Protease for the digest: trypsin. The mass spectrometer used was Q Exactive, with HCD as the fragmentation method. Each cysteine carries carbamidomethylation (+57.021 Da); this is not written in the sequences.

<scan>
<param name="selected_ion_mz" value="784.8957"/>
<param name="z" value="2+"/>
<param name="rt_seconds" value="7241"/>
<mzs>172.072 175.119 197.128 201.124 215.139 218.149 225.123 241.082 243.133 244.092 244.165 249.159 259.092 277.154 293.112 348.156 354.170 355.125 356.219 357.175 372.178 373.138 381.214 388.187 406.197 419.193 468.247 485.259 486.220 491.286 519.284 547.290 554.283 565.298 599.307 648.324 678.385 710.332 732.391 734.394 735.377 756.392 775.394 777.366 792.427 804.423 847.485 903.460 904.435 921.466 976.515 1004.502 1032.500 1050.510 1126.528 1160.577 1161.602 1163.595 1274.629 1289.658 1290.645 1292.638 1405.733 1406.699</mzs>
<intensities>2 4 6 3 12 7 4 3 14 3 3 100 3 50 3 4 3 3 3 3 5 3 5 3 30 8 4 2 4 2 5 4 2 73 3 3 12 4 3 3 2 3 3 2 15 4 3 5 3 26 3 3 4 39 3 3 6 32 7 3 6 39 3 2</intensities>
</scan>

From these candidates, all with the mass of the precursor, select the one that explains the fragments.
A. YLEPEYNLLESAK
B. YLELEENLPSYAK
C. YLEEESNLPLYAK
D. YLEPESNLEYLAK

B

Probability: 0.99
Labelled peaks: 218.149 (y2); 381.214 (y3); 468.247 (y4); 565.298 (y5); 678.385 (y6); 792.427 (y7); 921.466 (y8); 1050.510 (y9); 1163.595 (y10); 1292.638 (y11); 1405.733 (y12); 277.154 (b2); 406.197 (b3); 519.284 (b4); 648.324 (b5); 777.366 (b6); 1004.502 (b8); 201.124 (y2-NH3); 547.290 (y5-H2O); 775.394 (y7-NH3); 903.460 (y8-H2O); 904.435 (y8-NH3); 1032.500 (y9-H2O); 1274.629 (y11-H2O); 388.187 (b3-H2O); 249.159 (a2); 491.286 (a4); 215.139 (internal LE-CO); 225.123 (internal LE-H2O); 241.082 (internal EE-H2O); 243.133 (internal LE); 244.092 (internal EN); 259.092 (internal EE); 348.156 (internal PSY); 355.125 (internal EEN-H2O); 356.219 (internal LEL); 357.175 (internal ENL); 372.178 (internal ELE); 373.138 (internal EEN); 419.193 (internal PSYA); 485.259 (internal LELE); 486.220 (internal LEEN)